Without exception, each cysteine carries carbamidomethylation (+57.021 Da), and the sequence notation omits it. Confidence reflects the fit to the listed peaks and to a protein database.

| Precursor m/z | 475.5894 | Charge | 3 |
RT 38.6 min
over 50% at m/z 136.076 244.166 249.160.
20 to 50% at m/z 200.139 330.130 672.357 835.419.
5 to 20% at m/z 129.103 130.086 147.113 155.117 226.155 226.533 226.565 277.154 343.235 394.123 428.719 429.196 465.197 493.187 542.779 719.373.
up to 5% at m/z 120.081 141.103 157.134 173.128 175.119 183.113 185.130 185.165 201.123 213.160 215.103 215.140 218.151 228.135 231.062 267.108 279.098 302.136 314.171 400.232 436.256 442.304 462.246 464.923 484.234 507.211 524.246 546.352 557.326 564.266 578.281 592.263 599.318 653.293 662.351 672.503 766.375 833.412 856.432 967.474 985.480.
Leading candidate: NIIVEHGPEAFAK
Estimated probability: 99%
Modifications: none | Chemical formula: C65H101N17O19 | Calculated monoisotopic mass: 1423.7460 Da | Precursor error: +0.3 ppm | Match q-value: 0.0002
Ions assigned:
120.08 imm. F
129.10 y1-H2O
130.09 y1-NH3
147.11 y1
183.11 y3²⁺
200.14 a2
201.12 y2-NH3
218.15 y2
228.14 b2
428.72 y8²⁺
436.26 y4
484.23 y9-H2O²⁺
542.78 y10²⁺
599.32 y11²⁺
662.35 y6
719.37 y7
856.43 y8
985.48 y9
Probable co-eluting peptide: LYDDVVPK, 2+, precursor 474.76. Ions: y2 244.17, b2 277.15, y3 343.24, y4 442.30, b4 507.21, y5 557.33, y6 672.36, y7 835.42

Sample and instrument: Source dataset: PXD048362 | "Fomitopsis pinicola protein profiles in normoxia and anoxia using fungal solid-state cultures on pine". Organism of origin: Fomitopsis pinicola. Digestion enzyme: trypsin. Instrument | Orbitrap Exploris 480.